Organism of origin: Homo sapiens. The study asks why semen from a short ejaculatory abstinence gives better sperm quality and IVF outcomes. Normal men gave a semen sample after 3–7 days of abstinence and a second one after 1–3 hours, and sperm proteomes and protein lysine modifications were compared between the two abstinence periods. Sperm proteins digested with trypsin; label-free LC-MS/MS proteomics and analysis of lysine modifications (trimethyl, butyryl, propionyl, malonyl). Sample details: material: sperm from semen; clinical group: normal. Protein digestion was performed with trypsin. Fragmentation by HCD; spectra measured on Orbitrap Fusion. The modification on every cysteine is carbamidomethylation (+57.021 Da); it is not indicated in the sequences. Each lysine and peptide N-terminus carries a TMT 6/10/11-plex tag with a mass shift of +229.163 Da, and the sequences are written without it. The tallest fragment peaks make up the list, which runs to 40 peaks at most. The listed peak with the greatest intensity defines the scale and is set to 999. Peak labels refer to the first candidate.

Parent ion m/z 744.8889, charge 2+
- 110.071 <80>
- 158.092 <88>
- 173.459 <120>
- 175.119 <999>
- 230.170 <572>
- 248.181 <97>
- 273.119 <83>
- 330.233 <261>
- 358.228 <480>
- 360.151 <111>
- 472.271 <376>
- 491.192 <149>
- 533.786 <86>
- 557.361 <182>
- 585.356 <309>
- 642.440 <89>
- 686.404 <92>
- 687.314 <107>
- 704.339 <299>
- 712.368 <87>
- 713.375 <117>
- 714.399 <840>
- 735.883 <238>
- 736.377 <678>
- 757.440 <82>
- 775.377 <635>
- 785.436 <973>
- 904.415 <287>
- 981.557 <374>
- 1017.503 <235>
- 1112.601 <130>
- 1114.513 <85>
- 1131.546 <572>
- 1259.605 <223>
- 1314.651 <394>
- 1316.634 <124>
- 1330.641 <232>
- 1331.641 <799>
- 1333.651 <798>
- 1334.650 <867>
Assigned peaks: y1 +R (175.119); y6 (704.339); y7 +A (775.377); y8 +E (904.415); y9 +L (1017.503); y10 +N (1131.546); b1 +Q (358.228); b2 +N (472.271); b3 +L (585.356); b4 +E (714.399); b5 +A (785.436); b7 +PV (981.557); b8 +M (1112.601); b10 +SD (1314.651); y1-NH3 (158.092); y2-NH3 (273.119); y3-NH3 (360.151); y4-NH3 (491.192); y6-NH3 (687.314); y10-NH3 (1114.513); a1 (330.233); a3 (557.361); a4 (686.404); a5 (757.440); precursor-H2O++ (735.883); precursor-NH3++ (736.377); whole tag (230.170)
ID: QNLEAPVMSDR
Confidence in the match: almost certain, 99%
Could also be: -
Molecular formula: C59[13C]4H106N17[15N]O21S
Bond coverage: 8 of 10
Organism: Homo sapiens
Neutral mass: 1487.763 Da
Order taken from the database: P6-V7, S9-D10